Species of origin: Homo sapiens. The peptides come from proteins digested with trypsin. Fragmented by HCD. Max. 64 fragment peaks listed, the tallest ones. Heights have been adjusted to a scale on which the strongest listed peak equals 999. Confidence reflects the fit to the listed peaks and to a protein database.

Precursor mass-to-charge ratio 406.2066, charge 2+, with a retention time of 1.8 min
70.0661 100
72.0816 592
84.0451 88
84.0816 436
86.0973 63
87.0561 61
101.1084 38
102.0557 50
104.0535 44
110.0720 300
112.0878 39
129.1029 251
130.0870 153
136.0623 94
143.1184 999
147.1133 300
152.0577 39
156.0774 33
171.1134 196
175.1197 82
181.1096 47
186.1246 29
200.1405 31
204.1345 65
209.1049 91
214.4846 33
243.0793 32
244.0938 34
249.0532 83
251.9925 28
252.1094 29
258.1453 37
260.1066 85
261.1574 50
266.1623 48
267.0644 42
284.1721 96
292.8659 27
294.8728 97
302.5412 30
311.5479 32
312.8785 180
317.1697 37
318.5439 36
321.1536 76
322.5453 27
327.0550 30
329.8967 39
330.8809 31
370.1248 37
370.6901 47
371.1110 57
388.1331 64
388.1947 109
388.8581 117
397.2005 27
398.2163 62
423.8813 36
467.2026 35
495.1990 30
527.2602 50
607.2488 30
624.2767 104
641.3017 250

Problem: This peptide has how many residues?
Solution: Its length is 7 residues.

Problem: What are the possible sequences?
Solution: AVNENHK
Est. probability: 99%

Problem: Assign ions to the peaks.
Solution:
imm. V	72.0816
imm. E-H2O	84.0451
imm. K-NH3	84.0816
imm. N	87.0561
imm. K	101.1084
imm. E	102.0557
imm. H	110.0720
y1-H2O	129.1029
y1-NH3	130.0870
a2	143.1184
y1	147.1133
b2	171.1134
NE internal	244.0938
NH internal	252.1094
y2-H2O	266.1623
y2	284.1721
y5++	321.1536
y6++	370.6901
p-H2O++	397.2005
y3	398.2163
NENH internal	495.1990
y4	527.2602
y5-NH3	624.2767
y5	641.3017

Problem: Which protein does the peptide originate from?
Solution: Serine/threonine-protein phosphatase 2A activator (PTPA, Q15257), residues 278 to 284.

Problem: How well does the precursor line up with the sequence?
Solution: The theoretical m/z is 406.2065, which gives an error of +0.3 ppm.